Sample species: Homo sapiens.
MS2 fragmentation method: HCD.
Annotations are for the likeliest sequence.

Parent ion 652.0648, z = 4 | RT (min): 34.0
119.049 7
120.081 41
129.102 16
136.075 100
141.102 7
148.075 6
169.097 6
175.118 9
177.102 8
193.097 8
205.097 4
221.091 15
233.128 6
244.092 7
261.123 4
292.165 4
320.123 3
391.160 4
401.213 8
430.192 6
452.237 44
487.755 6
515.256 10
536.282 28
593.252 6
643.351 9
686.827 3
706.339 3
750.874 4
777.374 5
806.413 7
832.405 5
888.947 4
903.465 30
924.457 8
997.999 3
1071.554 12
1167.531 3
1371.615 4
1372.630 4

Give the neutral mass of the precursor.
The value is 2604.230 Da, the product of (m/z − 1.00728) and 4.

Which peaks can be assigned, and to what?
175.12  y1
401.21  y3
515.26  y4
643.35  y5
806.41  y6
903.47  y7
452.24  y7^2
487.76  y8^2
1071.55  y9
536.28  y9^2
686.83  y12^2
750.87  y13^2
832.41  y14^2
888.95  y15^2
924.46  y16^2
998.00  y17^2
221.09  b2
193.10  a2
141.10  int(PA-CO)
169.10  int(PA)
177.10  int(GF-CO)
205.10  int(GF)
233.13  int(PY-CO)
244.09  int(DQ)
261.12  int(PY)
292.17  int(YK)
320.12  int(GFD)
391.16  int(FDQ)
430.19  int(KEGD)
120.08  immonium F
136.08  immonium Y

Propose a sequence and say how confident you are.
#1 YGFDQFALYKEGDPAPYKNPER [99%]

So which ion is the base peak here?
The peak at m/z 136.075 is assigned to immonium Y, which represents the immonium ion of tyrosine.